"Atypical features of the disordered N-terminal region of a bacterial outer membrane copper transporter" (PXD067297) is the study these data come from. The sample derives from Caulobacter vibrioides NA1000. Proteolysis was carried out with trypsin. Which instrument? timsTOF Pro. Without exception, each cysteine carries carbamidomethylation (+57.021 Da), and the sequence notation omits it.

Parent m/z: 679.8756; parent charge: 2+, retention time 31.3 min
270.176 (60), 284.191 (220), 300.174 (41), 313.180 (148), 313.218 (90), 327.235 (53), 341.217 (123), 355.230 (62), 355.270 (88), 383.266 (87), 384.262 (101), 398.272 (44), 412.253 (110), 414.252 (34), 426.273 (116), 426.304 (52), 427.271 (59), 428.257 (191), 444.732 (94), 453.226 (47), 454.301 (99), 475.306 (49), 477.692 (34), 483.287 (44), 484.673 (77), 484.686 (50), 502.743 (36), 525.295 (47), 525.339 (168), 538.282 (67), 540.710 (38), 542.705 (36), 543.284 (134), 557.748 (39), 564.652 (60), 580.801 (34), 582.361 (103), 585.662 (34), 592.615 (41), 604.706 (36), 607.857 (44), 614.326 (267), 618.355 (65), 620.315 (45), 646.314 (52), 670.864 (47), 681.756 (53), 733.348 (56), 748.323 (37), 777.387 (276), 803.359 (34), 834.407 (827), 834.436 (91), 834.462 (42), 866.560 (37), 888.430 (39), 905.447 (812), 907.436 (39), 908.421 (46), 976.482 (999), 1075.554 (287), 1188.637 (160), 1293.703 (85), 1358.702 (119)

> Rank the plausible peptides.
VAIVAAGYADGVPR [99%]

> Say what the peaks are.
{"355.270": "a4", "383.266": "b4", "426.304": "a5", "428.257": "y4", "453.226": "y9^2", "454.301": "b5", "525.339": "b6", "538.282": "y11^2", "543.284": "y5", "582.361": "b7", "614.326": "y6", "670.864": "prec-H2O^2", "777.387": "y7", "834.407": "y8", "888.430": "y9-NH3", "905.447": "y9", "976.482": "y10", "1075.554": "y11", "1188.637": "y12"}